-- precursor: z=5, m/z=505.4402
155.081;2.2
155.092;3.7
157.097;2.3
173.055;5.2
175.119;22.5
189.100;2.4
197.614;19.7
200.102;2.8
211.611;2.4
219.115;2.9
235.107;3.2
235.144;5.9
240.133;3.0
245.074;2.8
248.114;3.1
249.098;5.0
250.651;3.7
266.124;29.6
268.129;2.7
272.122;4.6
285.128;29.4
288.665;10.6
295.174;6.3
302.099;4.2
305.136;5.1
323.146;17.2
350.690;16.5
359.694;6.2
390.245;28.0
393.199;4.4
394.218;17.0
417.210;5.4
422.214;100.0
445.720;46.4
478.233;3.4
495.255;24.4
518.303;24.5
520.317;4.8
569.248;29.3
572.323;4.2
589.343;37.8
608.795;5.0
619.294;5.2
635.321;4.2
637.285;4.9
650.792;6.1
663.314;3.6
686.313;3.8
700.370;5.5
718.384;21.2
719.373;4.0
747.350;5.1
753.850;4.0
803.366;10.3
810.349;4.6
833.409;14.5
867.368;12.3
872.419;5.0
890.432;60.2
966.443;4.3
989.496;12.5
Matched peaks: -
Proposed peptide: no reliable match
Neutral mass: 2522.165 Da

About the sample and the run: Recorded for this sample: organism: Trichodesmium; material: colonies of mixed morphology; setting: open ocean surface, subtropical Atlantic; extract: SDS protein extract, tryptic digest. Enzyme used for proteolysis: trypsin. The experiment used Q Exactive HF as its mass spectrometer.